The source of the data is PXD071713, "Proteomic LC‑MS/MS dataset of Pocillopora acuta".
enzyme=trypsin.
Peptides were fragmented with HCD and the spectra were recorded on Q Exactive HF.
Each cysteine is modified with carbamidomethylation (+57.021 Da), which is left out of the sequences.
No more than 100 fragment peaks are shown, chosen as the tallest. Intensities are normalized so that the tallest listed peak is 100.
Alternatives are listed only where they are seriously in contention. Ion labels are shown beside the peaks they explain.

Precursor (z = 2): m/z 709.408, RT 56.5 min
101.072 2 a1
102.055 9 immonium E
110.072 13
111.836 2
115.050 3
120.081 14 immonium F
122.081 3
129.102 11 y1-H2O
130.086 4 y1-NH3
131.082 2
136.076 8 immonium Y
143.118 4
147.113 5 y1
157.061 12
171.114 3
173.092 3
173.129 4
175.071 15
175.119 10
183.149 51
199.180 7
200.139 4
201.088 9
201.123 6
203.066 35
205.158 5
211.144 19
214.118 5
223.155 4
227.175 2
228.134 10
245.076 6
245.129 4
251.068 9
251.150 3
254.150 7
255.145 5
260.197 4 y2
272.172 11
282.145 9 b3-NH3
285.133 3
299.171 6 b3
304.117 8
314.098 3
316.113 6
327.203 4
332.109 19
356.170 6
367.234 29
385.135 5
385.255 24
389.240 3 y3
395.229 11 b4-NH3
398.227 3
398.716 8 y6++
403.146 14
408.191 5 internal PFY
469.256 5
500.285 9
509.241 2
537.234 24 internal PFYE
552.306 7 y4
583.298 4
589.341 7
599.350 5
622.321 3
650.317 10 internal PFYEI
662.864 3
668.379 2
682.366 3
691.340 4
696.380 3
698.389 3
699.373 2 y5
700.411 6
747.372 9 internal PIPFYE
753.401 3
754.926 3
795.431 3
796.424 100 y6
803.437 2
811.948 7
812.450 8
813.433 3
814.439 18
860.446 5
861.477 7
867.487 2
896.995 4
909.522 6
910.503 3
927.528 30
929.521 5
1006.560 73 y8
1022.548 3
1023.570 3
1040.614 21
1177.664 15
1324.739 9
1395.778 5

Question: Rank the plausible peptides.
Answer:
  QGLIPIPFYEIK: secure
Likely also present: SDEAVNLAFHILNTVDIPR (3+, m/z 708.71): y1 = 175.119, b2 = 203.066, y2 = 272.172, b3 = 332.109, y3 = 385.255, b4 = 403.146, y4 = 500.285, y5 = 599.350, y7 = 814.439, y8 = 927.528, y9 = 1040.614, y10 = 1177.664, y11 = 1324.739, y12 = 1395.778